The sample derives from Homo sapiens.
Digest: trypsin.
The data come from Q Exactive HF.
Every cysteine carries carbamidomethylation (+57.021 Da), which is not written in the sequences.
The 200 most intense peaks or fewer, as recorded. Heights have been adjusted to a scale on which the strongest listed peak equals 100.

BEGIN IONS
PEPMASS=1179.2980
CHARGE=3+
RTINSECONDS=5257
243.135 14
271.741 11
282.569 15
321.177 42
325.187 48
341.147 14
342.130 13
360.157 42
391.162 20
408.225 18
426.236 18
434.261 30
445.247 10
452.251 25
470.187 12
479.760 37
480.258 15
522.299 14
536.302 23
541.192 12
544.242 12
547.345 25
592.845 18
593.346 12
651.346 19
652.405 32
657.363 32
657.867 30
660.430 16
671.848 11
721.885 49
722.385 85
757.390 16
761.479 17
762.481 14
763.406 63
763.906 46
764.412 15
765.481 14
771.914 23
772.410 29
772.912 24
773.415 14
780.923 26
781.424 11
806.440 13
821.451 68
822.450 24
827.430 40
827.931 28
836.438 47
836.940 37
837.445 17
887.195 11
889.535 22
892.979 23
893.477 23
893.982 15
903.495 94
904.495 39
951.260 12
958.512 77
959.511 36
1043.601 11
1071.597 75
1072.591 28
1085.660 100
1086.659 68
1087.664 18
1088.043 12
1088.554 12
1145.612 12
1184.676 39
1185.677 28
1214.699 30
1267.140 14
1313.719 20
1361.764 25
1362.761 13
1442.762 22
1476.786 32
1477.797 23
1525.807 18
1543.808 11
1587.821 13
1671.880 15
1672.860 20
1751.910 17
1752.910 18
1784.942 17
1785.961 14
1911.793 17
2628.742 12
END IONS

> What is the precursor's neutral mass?
3534.872 Da, calculated as (m/z − 1.00728) × 3.

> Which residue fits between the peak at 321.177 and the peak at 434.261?
The separation is 113.084, consistent with leucine or isoleucine (L/I) at residue mass 113.084.

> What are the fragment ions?
321.177: y3, 434.261: y4, 547.345: y5, 660.430: y6, 761.479: y7, 889.535: y8, 1085.660: y10, 1214.699: y11, 1361.764: y12, 1476.786: y13, 1751.910: y15, 651.346: b6, 722.385: b7, 821.451: b8, 958.512: b9, 479.760: b9^2, 1071.597: b10, 536.302: b10^2, 1184.676: b11, 592.845: b11^2, 1313.719: b12, 657.363: b12^2, 1442.762: b13, 721.885: b13^2, 1543.808: b14, 772.410: b14^2, 1671.880: b15, 836.438: b15^2, 1784.942: b16, 892.979: b16^2, 1587.821: y14-NH3, 1525.807: b14-H2O, 763.406: b14-H2O^2, 827.430: b15-H2O^2, 1043.601: a10, 243.135: int LE, 325.187: int PVQ, 391.162: int FQD, 426.236: int PVQT, 652.405: int PVQTLL, 480.258: b9^2 13C, 593.346: b11^2 13C, 657.867: b12^2 13C, 762.481: y7 13C, 763.906: b14-H2O^2 13C, 764.412: b14-H2O^2 13C2, 772.912: b14^2 13C, 773.415: b14^2 13C2, 822.450: b8 13C, 827.931: b15-H2O^2 13C, 836.940: b15^2 13C, 837.445: b15^2 13C2, 893.477: b16^2 13C, 893.982: b16^2 13C2, 959.511: b9 13C, 1072.591: b10 13C, 1086.659: y10 13C, 1087.664: y10 13C2, 1185.677: b11 13C, 1362.761: y12 13C, 1477.797: y13 13C, 1752.910: y15 13C

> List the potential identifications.
AISLEHAVHIIEETQLFQDFEPVQTLLLSSK [99%]

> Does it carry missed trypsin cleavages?
No missed cleavages.

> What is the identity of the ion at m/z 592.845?
m/z 592.845: b11^2, the first 11 residues (AISLEHAVHII), charge 2+.

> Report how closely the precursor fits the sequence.
The calculated m/z equals 1179.2943; accordingly, the error equals +3.2 ppm.

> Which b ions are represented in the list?
b6, b7, b8, b9, b10, b11, b12, b13, b14, b15 and b16.